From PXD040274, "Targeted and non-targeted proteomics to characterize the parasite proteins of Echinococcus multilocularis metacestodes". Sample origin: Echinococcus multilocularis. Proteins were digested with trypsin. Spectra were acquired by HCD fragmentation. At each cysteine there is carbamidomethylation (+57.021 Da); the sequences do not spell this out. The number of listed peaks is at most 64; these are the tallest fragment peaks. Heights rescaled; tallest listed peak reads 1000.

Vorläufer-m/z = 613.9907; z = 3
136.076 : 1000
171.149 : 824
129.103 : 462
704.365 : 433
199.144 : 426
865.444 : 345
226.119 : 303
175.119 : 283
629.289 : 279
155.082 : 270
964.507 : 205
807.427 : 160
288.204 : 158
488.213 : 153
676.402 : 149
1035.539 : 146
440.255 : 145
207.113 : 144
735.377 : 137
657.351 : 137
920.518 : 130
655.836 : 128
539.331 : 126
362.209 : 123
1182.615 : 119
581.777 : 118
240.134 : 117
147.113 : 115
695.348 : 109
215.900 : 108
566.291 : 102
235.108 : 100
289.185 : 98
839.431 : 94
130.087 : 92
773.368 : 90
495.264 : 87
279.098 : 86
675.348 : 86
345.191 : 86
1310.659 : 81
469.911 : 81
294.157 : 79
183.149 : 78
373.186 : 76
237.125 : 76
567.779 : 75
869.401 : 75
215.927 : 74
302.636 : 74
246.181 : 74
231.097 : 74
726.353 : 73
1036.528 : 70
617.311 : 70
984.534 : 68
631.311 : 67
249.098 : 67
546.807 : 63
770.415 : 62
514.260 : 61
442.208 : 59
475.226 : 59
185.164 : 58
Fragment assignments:
* 147.113 = y1 +K
* 246.181 = y2 +V
* 440.255 = y4 +GH
* 539.331 = y5 +V
* 676.402 = y6 +H
* 807.427 = y7 +M
* 920.518 = y8 +L
* 1035.539 = y9 +D
* 1182.615 = y10 +F
* 1310.659 = y12 +GA
* 655.836 = y12^2
* 704.365 = y13^2 +P
* 199.144 = b2 +VV
* 362.209 = b3 +Y
* 129.103 = y1-H2O
* 130.087 = y1-NH3
* 695.348 = y13-H2O^2
* 171.149 = a2
* 155.082 = PG internal
* 207.113 = YA-CO internal
* 226.119 = APG internal
* 235.108 = YA internal
* 294.157 = HVG internal
* 373.186 = PGAF internal
* 488.213 = PGAFD internal
* 136.076 = imm(Y)
Rank 1: VVYAPGAFDLMHVGHVK (99%)
Modified residues: none | Chemical formula: C86H130N22O21S | Precursor mass error: +0.1 ppm | Bond coverage: 13 of 16 | Measured neutral mass: 1838.950 Da | Residues whose order the peaks leave open: G6-A7, G14-H15